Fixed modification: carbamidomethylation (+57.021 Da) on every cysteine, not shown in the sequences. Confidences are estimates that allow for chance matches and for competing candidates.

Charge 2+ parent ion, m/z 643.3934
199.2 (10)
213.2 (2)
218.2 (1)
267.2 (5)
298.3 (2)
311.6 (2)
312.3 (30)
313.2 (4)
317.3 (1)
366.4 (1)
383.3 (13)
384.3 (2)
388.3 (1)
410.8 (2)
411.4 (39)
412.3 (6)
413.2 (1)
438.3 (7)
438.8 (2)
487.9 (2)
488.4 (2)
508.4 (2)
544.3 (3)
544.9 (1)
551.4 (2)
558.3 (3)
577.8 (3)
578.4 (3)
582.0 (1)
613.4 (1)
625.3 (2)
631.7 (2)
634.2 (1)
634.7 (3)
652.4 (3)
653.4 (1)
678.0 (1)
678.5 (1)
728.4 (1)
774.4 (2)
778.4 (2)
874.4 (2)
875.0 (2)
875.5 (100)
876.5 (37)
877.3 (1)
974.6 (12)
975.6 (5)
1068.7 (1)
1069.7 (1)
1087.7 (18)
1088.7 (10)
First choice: VVIVPGYGLAVAK
How sure: 99%
Formula: C62H104N14O15; Intensity explained: 83%; Bonds covered: 8 of 12; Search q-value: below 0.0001; Protein: NAD(P) transhydrogenase, mitochondrial (AB1Y20_001722, A0AB34K939); Location: 935-947; Species: Prymnesium parvum; Neutral mass: 1284.772 Da; Order taken from the database: G6-Y7, G8-L9, A12-K13
What each peak is:
875.5: y9
411.4: b4
876.5: y9 M+1
312.3: b3
1087.7: y11
383.3: a4
974.6: y10
1088.7: y11 M+1
199.2: b2
438.3: y9++
412.3: b4 M+1
975.6: y10 M+1
544.3: y11++
558.3: y6
487.9: y10++
778.4: y8
1068.7: b11
388.3: y4
317.3: y3
218.2: y2

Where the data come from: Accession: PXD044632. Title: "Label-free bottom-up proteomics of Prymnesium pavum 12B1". Sampled organism(s): Prymnesium parvum. Recorded for this sample: strain: 12B1; material: lyophilized cell pellet; extract: tryptic peptides (urea/SDS lysate). The digesting enzyme was trypsin. How were the spectra acquired? On Orbitrap Fusion, using CID. Expect fragment mass errors of up to 0.5 m/z.